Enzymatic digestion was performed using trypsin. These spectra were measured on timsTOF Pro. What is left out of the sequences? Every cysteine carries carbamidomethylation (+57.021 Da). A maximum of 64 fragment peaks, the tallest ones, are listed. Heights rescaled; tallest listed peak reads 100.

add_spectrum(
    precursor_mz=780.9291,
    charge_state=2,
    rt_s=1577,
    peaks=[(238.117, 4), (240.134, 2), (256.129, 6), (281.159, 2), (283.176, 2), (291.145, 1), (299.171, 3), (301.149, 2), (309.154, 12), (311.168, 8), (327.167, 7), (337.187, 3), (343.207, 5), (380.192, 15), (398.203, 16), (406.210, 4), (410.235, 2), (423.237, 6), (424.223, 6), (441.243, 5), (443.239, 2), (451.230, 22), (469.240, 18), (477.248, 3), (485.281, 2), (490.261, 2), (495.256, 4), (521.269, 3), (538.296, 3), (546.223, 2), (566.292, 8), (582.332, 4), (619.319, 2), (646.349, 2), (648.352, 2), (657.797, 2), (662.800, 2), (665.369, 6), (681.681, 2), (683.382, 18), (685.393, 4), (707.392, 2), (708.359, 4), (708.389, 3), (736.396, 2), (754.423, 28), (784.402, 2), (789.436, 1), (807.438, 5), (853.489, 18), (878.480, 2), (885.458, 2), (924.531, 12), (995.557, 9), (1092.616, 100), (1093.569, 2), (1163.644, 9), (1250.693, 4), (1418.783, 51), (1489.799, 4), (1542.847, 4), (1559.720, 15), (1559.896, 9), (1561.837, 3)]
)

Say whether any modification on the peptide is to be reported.
No.

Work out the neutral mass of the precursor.
A neutral mass of 1559.844 Da follows from (m/z − 1.00728) × 2.

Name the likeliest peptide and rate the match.
AAPASAPAAVAPTAAAPR [almost certain]

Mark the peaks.
m/z 343.207: y(3)
m/z 485.281: y(5)
m/z 683.382: y(7)
m/z 754.423: y(8)
m/z 853.489: y(9)
m/z 924.531: y(10)
m/z 995.557: y(11)
m/z 1092.616: y(12)
m/z 1163.644: y(13)
m/z 582.332: y(13)²⁺
m/z 1250.693: y(14)
m/z 1418.783: y(16)
m/z 1489.799: y(17)
m/z 240.134: b(3)
m/z 311.168: b(4)
m/z 398.203: b(5)
m/z 469.240: b(6)
m/z 566.292: b(7)
m/z 708.359: b(9)
m/z 807.438: b(10)
m/z 878.480: b(11)
m/z 665.369: y(7)-H2O
m/z 736.396: y(8)-H2O
m/z 538.296: y(12)-NH3²⁺
m/z 380.192: b(5)-H2O
m/z 451.230: b(6)-H2O
m/z 619.319: b(8)-H2O
m/z 789.436: b(10)-H2O
m/z 283.176: a(4)
m/z 441.243: a(6)
m/z 238.117: PAS-H2O internal
m/z 256.129: PAS internal
m/z 327.167: APAS internal
m/z 495.256: PASAPA internal

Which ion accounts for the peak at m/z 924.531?
The peak at m/z 924.531 is the ion y(10), which here means the last 10 residues (AVAPTAAAPR), charge 1+.

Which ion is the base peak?
For m/z 1092.616, the assignment is y(12): the last 12 residues (PAAVAPTAAAPR), charge 1+.

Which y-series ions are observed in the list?
y3, y5, y7, y8, y9, y10, y11, y12, y13, y14, y16 and y17.

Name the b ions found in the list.
b3, b4, b5, b6, b7, b9, b10 and b11.